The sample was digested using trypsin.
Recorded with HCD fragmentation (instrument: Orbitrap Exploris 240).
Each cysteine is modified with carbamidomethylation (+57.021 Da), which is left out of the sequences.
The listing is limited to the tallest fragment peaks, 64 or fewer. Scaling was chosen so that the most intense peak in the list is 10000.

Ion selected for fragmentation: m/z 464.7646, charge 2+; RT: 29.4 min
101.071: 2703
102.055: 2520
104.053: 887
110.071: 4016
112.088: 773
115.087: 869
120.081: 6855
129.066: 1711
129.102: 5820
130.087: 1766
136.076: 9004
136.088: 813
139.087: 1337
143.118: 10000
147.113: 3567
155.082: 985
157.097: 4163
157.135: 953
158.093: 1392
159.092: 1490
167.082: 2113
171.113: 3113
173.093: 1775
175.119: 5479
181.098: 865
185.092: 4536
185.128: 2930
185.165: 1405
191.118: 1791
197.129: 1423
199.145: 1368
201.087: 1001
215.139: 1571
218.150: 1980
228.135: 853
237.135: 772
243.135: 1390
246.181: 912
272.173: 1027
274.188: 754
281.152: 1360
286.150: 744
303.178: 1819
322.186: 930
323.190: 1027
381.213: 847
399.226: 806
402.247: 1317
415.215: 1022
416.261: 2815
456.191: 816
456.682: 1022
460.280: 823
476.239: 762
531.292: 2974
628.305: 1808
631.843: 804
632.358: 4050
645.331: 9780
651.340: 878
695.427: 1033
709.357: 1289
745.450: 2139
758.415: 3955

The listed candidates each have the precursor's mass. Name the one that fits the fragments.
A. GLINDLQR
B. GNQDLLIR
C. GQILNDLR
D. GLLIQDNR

A, which is GLINDLQR. Matched b and y fragment ions: 7 for A, 1 for B, 1 for C and 4 for D.

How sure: confident, 99%
Peaks accounted for:
- y(1), 175.12
- y(2), 303.18
- y(3), 416.26
- y(4), 531.29
- y(5), 645.33
- y(6), 758.42
- b(2), 171.11
- y(1)-NH3, 158.09
- y(2)-NH3, 286.15
- y(5)-NH3, 628.31
- b(4)-NH3, 381.21
- a(2), 143.12
- immonium Q, 101.07
- immonium R-NH3, 112.09